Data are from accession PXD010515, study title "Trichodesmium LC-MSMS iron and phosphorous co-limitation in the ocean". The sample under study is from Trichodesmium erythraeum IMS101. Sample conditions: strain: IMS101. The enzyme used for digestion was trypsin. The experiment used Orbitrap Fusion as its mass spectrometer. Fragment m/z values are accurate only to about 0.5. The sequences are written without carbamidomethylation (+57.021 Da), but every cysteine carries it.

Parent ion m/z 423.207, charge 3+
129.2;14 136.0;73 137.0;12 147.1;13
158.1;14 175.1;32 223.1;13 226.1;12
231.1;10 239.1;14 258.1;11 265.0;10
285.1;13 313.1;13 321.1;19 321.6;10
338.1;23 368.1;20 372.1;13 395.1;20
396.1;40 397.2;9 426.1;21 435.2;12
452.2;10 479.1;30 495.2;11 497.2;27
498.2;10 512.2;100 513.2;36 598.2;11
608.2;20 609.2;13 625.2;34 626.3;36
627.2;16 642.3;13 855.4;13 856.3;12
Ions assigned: {"175.1": "y1", "338.1": "y2", "512.2": "y4", "625.2": "y5", "855.4": "y7", "158.1": "y1-NH3", "321.1": "y2-NH3", "495.2": "y4-NH3", "395.1": "b3-H2O", "396.1": "b3-NH3", "258.1": "b2-H2O or b4 2+", "313.1": "y5 2+ or b5-H2O 2+", "497.2": "b4-NH3 or y8 2+", "136.0": "imm(Y)", "397.2": "b3-NH3 M+1", "513.2": "y4 M+1"}
Ranking:
1. QFHTEISSYR | 99%
Chemical formula: C56H82N16O18; Calculated mass: 1266.5993 Da; Explained intensity: 57%; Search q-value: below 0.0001; From protein: SxtJ (Tery_1684, Q114W9); Location: 113-122; Precursor neutral mass: 1266.599 Da; Order not shown by the fragments: Q1-H3, T4-E5